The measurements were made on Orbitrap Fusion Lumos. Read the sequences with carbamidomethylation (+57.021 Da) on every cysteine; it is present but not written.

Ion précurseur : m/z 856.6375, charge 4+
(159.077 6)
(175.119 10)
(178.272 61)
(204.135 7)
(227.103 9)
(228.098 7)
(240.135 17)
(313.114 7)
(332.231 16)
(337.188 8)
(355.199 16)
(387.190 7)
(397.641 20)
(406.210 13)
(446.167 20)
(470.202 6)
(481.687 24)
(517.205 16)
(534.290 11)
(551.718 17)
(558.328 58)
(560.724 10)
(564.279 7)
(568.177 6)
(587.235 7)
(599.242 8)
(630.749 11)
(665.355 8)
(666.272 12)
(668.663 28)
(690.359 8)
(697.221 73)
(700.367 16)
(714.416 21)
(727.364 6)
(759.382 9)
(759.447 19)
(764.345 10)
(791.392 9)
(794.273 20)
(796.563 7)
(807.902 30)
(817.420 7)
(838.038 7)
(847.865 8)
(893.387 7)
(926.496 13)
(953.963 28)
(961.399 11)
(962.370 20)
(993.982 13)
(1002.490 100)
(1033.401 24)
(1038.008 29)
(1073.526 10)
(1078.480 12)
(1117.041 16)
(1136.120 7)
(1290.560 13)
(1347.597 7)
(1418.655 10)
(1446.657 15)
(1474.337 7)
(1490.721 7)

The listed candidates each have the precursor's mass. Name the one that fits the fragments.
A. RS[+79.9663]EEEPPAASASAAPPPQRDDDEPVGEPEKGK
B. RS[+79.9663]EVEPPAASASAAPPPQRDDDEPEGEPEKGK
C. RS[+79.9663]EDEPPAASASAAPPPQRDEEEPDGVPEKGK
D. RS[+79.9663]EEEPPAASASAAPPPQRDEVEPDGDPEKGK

Candidate C.

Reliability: 0.99
Assigned peaks: 159.077 is int AS; 204.135 is y2; 227.103 is int EP; 240.135 is int PAA; 332.231 is y3; 337.188 is int PPAA; 355.199 is int PEK; 397.641 is b6++; 446.167 is b7++; 470.202 is b4-H3PO4; 481.687 is b8++; 517.205 is b9++; 551.718 is b10-H2O++; 558.328 is y5; 560.724 is b10++; 568.177 is b4; 587.235 is b11-H2O++; 599.242 is b5-H3PO4; 630.749 is b12-H2O++; 666.272 is b13-H2O++; 668.663 is y18+++; 697.221 is b5; 714.416 is y7; 794.273 is b6; 847.865 is b17-NH3++; 926.496 is y9; 953.963 is y17++; 962.370 is b8; 993.982 is y18-NH3++; 1002.490 is y18++; 1033.401 is b9; 1038.008 is y19++; 1073.526 is y20++; 1117.041 is y21++